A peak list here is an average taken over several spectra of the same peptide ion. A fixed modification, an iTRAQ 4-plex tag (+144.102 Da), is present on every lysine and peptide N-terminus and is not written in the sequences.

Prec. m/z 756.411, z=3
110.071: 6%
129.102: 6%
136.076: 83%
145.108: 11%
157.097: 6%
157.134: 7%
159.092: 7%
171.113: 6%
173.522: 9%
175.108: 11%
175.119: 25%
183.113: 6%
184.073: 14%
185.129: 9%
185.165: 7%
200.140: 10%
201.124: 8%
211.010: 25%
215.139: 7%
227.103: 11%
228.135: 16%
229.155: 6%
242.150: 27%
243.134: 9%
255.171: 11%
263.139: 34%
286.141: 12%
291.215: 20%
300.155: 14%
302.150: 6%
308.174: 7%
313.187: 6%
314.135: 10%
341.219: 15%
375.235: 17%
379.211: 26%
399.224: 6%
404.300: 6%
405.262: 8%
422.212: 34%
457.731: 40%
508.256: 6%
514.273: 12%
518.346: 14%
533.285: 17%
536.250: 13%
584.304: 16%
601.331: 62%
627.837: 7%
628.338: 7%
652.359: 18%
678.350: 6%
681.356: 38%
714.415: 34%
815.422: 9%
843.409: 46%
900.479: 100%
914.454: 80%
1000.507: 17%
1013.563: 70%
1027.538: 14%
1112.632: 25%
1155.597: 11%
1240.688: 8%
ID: YAPGFYALQVIGELPESIR [0.99]
PTMs: only the fixed ones; Formula: C104[13C]3H163N24[15N]O29; Intensity explained: 69%; Bond coverage: 13 of 18
Assigned peaks: 136.076 is imm(Y); 145.108 is tag ion; 157.134 is internal-AL-CO; 171.113 is internal-IG; 175.119 is y1; 183.113 is internal-SI-H2O; 185.129 is internal-AL; 200.140 is internal-QV-CO; 201.124 is internal-SI; 215.139 is internal-EL-CO; 227.103 is internal-PE; 228.135 is internal-QV; 242.150 is internal-LQ; 243.134 is internal-EL; 300.155 is internal-IGE; 302.150 is internal-PGF; 308.174 is b1; 313.187 is internal-ALQ; 314.135 is internal-PES; 341.219 is internal-LQV; 375.235 is y3; 379.211 is b2; 399.224 is internal-VIGE; 533.285 is b4; 536.250 is internal-PGFYA; 584.304 is y5-NH3; 601.331 is y5; 714.415 is y6; 815.422 is a6; 843.409 is b6; 900.479 is y8; 914.454 is b7; 1013.563 is y9; 1027.538 is b8; 1112.632 is y10; 1155.597 is b9; 1240.688 is y11

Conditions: Sample: Plasmodium falciparum. MS/MS fragmentation: HCD.